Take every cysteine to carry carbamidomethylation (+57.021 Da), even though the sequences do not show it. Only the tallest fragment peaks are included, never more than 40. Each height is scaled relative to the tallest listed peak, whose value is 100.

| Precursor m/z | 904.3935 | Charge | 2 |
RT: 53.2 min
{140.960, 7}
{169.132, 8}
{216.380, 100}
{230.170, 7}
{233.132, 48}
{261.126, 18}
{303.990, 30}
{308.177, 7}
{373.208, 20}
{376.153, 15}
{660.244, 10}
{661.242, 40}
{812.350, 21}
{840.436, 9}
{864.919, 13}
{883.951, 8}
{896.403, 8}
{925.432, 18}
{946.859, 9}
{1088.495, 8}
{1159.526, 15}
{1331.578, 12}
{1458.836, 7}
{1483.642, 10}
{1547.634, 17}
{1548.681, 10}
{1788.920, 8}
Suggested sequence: M(+15.99)IDTGDAYIYM(+15.99)EPEK - 99%
PTMs: oxidation on M1 and oxidation on M11; Elemental formula: C78H118N16O29S2; Monoisotopic mass: 1806.7692 Da; Explained intensity: 40%; Bonds covered: 8 of 14; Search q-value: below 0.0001; From protein: Leucine--tRNA ligase, cytoplasmic (LARS1, A0A3S5ZPT9); Observed mass: 1806.772 Da
Peak identities: 373.208 = y3, 812.350 = y6, 925.432 = y7, 1088.495 = y8, 1159.526 = y9, 1331.578 = y11, 1547.634 = y13, 261.126 = b2, 376.153 = b3, 233.132 = a2

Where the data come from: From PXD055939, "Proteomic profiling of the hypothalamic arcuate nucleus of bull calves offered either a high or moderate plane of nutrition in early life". The sample was taken from Bos taurus. Proteins were subjected to digestion with trypsin. Precursors were fragmented using HCD; instrument: Q Exactive HF.